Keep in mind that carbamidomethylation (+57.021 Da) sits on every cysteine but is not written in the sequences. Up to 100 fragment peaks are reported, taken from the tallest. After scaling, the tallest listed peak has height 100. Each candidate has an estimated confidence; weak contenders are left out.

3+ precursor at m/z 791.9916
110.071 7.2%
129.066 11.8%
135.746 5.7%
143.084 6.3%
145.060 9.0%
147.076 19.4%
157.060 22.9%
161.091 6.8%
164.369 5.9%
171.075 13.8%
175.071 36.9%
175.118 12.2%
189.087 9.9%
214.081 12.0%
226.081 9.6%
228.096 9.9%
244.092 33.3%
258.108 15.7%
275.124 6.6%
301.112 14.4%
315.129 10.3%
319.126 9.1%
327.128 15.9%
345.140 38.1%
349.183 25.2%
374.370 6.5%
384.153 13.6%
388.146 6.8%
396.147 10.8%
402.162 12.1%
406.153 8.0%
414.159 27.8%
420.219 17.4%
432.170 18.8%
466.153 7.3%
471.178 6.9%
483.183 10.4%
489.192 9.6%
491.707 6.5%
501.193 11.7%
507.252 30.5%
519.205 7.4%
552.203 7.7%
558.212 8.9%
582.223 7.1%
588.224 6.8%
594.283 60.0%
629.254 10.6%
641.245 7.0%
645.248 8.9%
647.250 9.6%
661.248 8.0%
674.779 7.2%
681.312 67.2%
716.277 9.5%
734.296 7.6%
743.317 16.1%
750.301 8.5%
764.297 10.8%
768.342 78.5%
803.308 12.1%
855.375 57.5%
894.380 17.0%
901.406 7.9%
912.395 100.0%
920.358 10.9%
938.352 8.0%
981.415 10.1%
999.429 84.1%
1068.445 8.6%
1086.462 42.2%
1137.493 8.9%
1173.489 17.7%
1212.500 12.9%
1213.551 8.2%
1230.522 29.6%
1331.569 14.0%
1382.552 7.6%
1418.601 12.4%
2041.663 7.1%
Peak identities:
y1+: 175.12
y3+: 349.18
y4+: 420.22
y5+: 507.25
y6+: 594.28
y7+: 681.31
y8+: 768.34
y9+: 855.38
y10+: 912.40
y11+: 999.43
y12+: 1086.46
y13+: 1173.49
y14+: 1230.52
y15+: 1331.57
y16+: 1418.60
b2+: 175.07
y10-H2O+: 894.38
y11-H2O+: 981.42
y11-NH3++: 491.71
y12-H2O+: 1068.45
y14-H2O+: 1212.50
b2-H2O+: 157.06
b3-H2O+: 244.09
b4-H2O+: 345.14
b5-H2O+: 432.17
b6-H2O+: 519.21
b9-H2O+: 750.30
b11-H2O+: 938.35
a2+: 147.08
int. SG: 145.06
int. ST-CO: 161.09
int. ST-H2O: 171.08
int. ST: 189.09
int. SSSG: 319.13
Top candidate: SSSTSSSGSSTSTGSSSGSSSSSASSR (prob. 99%)
PTMs: none | Formula: C84H144N30O50 | Matched intensity: 68% | Cleavages seen: 16 of 26 | Protein's organism: Homo sapiens

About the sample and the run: Species: Homo sapiens. Conditions of this sample: strain: A549; material: cell lysate immunoprecipitate; extract: anti-FLAG immunoprecipitation. Protease used: trypsin. Tandem mass spectra were obtained on Orbitrap Exploris 480 by means of HCD fragmentation.